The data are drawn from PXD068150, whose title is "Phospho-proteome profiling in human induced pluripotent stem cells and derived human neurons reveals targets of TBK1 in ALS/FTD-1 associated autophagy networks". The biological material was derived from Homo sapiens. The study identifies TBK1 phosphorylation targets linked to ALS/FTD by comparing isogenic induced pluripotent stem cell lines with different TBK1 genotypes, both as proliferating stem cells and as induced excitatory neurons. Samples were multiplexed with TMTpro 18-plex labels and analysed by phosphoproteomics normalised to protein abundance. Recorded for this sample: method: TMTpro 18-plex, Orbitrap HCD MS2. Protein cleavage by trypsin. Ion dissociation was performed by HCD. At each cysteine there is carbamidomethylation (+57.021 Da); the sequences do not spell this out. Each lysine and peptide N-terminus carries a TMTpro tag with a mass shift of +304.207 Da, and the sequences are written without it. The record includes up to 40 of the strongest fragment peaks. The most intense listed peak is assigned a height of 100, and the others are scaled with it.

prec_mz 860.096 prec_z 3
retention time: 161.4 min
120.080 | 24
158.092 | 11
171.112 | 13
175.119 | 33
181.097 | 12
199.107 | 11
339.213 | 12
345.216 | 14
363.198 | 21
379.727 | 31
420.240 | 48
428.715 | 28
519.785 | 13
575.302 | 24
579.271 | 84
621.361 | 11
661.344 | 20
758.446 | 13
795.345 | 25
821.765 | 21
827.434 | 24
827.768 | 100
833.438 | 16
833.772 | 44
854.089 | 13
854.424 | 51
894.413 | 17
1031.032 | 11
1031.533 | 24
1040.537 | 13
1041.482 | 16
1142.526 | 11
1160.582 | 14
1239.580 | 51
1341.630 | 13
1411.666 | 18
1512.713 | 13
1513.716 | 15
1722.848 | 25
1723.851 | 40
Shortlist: {"DLRS(ph)PLTATPTFVTDSESTR": "99%"}
Modifications: phosphorylation on S4
Elemental formula: C101[13C]7H178N27[15N]2O41P
Matched intensity: 75%
Bond coverage: 13 of 19
Source protein: Nuclear receptor subfamily 2 group C member 1 (NR2C1, P13056)
Stretches of unproven order: L2-R3, P5-L6, A8-T9, T14-D15, S16-E17, S18-T19
Peak annotations: [(120.080, "imm F"), (158.092, "y1-NH3"), (171.112, "int(TP-CO)"), (175.119, "y1"), (181.097, "int(TP-H2O)"), (199.107, "int(TP)"), (345.216, "b3++"), (363.198, "y3"), (379.727, "b4-H3PO4++"), (420.240, "b1"), (428.715, "b4++"), (575.302, "b7-H2O++"), (579.271, "y5"), (621.361, "b9-H3PO4++"), (661.344, "b9-H2O++"), (758.446, "b4-H3PO4"), (795.345, "y7"), (827.434, "parent-H3PO4+++"), (854.089, "parent-H2O+++"), (854.424, "parent-NH3+++"), (894.413, "y8"), (1031.032, "y19-H3PO4++"), (1031.533, "y19-H3PO4++ M+1"), (1041.482, "y9"), (1142.526, "y10"), (1239.580, "y11"), (1411.666, "y13"), (1512.713, "y14"), (1513.716, "y14 M+1"), (1722.848, "y16"), (1723.851, "y16 M+1")]